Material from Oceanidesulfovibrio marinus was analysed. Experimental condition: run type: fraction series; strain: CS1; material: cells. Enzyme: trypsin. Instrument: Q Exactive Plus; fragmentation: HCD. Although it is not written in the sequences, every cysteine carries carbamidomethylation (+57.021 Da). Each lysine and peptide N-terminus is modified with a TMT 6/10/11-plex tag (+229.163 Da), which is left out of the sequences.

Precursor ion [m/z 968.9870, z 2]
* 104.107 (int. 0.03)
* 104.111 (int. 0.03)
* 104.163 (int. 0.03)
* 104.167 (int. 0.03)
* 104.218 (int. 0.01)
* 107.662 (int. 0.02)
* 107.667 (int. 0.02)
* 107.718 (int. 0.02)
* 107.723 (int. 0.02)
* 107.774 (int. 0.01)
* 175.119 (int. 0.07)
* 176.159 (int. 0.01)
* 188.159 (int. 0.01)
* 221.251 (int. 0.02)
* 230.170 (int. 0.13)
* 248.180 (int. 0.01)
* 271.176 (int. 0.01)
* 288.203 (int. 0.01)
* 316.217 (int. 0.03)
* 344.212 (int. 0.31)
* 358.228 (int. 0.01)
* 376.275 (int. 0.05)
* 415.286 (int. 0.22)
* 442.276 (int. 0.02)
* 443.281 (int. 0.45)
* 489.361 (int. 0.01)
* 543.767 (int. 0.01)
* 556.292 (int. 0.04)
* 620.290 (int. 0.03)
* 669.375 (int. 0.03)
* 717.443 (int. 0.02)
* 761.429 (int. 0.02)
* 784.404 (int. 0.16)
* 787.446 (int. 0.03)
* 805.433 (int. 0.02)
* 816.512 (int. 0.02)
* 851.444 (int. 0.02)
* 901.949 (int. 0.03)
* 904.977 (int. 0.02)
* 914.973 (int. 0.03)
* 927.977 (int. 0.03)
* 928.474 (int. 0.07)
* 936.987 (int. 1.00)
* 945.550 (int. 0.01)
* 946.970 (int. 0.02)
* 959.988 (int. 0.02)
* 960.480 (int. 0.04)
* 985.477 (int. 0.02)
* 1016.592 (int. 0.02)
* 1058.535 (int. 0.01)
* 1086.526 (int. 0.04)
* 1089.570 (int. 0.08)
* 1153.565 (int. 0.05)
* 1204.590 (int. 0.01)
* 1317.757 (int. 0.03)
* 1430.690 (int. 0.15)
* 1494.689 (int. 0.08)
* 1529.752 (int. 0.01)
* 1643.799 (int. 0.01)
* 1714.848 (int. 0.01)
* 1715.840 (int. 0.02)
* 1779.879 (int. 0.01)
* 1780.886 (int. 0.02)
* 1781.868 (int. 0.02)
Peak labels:
175.119 y1
288.203 y2
851.444 y7
1153.565 y10
1494.689 y13
344.212 b1
443.281 b2
669.375 b4
784.404 b5
985.477 b7
1086.526 b8
271.176 y2-NH3
442.276 y4-CH4SO
787.446 y7-CH4SO
1089.570 y10-CH4SO
1204.590 y11-CH4SO
1430.690 y13-CH4SO
1529.752 y14-CH4SO
316.217 a1
415.286 a2
1058.535 a8
936.987 precursor-CH4SO++
959.988 precursor-H2O++
960.480 precursor-NH3++
230.170 whole tag
Leading candidate: NVPEDSNTPTFAM(+15.99)LR (confidence 99%)
Modifications: oxidation on M13
Calculated mass: 1935.9563 Da
Precursor error: +1.6 ppm
Bond coverage: 8 of 14
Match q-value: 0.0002
Order taken from the database: P3-E4, S6-N7, P9-M13